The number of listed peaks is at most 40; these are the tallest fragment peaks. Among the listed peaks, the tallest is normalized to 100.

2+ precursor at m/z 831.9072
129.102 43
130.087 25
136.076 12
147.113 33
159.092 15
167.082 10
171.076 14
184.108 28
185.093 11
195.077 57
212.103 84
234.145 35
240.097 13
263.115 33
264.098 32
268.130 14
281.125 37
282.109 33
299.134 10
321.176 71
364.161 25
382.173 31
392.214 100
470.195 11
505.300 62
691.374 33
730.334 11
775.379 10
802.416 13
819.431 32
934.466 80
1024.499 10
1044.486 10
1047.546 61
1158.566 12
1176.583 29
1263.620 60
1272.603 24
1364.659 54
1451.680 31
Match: NPSTSELDQWLASSK (strong, 90%)
Modifications: none
Theoretical neutral mass: 1661.7897 Da
Error: +6.1 ppm
Matched intensity: 84%
Cleavages seen: 13 of 14
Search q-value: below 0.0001
Protein match: N-acetylglucosamine-6-phosphate deacetylase (nagA, A0AAX1K083)
Residues: 155-169
Precursor neutral mass: 1661.800 Da
Order not shown by the fragments: N1-P2
Peak assignments: 129.102 y1-H2O | 130.087 y1-NH3 | 147.113 y1 | 159.092 Imm-W | 167.082 PS-H2O internal | 184.108 a2 | 185.093 PS internal | 195.077 b2-NH3 | 212.103 b2 | 234.145 y2 | 281.125 b3-H2O | 282.109 b3-NH3 | 299.134 b3 | 321.176 y3 | 382.173 b4-H2O | 392.214 y4 | 470.195 b5-NH3 | 505.300 y5 | 691.374 y6 | 802.416 y7-NH3 | 819.431 y7 | 934.466 y8 | 1047.546 y9 | 1158.566 y10-H2O | 1176.583 y10 | 1263.620 y11 | 1364.659 y12 | 1451.680 y13

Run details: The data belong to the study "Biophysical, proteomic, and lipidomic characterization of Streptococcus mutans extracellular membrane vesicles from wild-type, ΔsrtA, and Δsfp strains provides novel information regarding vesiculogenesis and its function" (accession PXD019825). The sample is from Streptococcus mutans serotype C. Conditions of this sample: material: cytoplasmic membrane; medium: Terleckyj defined medium; genotype: srtA deletion. Enzymatic digestion was performed using trypsin. Recorded on Q Exactive HF.